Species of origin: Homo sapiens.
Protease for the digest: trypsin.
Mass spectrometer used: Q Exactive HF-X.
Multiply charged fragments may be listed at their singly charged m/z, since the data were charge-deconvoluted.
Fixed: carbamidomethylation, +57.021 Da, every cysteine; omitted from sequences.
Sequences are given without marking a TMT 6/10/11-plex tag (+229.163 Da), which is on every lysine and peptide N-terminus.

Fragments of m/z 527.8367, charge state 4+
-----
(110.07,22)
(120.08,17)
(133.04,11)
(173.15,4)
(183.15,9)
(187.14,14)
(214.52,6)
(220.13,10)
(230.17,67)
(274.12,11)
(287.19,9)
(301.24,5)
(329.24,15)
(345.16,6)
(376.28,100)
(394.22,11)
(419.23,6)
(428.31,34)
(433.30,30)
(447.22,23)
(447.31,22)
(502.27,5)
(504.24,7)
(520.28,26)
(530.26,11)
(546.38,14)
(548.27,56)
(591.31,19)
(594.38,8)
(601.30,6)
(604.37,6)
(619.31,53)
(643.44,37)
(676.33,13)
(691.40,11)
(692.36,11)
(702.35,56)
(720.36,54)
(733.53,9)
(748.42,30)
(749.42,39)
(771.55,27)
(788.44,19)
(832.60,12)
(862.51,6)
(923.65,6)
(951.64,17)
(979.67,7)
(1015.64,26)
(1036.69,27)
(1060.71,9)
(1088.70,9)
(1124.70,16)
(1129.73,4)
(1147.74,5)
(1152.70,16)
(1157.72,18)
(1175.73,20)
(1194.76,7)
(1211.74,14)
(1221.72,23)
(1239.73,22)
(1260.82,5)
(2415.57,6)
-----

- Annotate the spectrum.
  376.28 y1 | 433.30 y2 | 546.38 y3 | 643.44 y4 | 771.55 b3 | 1015.64 b5 | 1152.70 b6 | 1239.73 b7 | 951.64 b5-64 | 1088.70 b6-64 | 1175.73 b7-64 | 1221.72 b7-18 | 1124.70 a6 | 1211.74 a7 | 110.07 immonium H | 230.17 whole tag

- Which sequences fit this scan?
  ALKPM[Oxidation]HSLIPLGK 99%

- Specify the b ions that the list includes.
  b3, b5, b6 and b7.